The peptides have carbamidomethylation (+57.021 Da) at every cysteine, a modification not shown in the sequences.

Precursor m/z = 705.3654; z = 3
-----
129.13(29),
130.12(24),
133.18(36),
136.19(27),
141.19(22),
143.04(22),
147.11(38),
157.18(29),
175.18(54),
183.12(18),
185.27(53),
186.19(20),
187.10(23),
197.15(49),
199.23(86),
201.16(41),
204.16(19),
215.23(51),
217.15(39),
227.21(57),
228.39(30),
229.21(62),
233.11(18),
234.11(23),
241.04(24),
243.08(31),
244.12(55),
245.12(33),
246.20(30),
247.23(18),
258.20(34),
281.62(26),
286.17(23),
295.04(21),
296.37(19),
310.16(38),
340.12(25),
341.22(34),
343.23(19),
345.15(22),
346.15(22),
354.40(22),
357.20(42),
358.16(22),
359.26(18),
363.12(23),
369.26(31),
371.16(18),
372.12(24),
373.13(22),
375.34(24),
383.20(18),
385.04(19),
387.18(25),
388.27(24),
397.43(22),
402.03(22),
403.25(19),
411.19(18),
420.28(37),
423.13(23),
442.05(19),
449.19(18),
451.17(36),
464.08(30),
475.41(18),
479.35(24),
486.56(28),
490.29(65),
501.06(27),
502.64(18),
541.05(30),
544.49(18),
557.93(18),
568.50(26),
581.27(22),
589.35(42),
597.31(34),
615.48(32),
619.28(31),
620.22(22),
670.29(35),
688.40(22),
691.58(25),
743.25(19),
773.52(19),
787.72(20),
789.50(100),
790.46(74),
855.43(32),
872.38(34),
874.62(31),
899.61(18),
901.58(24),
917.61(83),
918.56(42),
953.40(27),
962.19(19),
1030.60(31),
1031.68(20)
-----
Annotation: 175.18 -> y1, 246.20 -> y2, 359.26 -> y3, 490.29 -> y4, 619.28 -> y5, 789.50 -> y7, 917.61 -> y8, 1030.60 -> y9, 872.38 -> b7, 157.18 -> y1-H2O, 597.31 -> b5-H2O, 215.23 -> a2, 918.56 -> y8 isotope, 1031.68 -> y9 isotope
Putative peptide: ELDQEQEVLLQGLEMIAR (prob. 0.99)
PTMs: none; Elemental formula: C90H152N24O32S; Intensity explained: 20%; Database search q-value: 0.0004; Protein: RCG45912, isoform CRA_b (Sapcd2, F7EPX4); Position in protein: 233-250; Species: Rattus norvegicus; Observed mass: 2113.074 Da

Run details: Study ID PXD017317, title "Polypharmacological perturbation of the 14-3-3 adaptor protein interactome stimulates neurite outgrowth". Sample origin: Rattus norvegicus. Conditions of this sample: material: cortical neuron lysate; time: 7 days in vitro; extract: GST-14-3-3 epsilon pull-down. Digestion was done with trypsin. Mass spectrometer used: Orbitrap Fusion. Expect fragment mass errors of up to 0.5 m/z.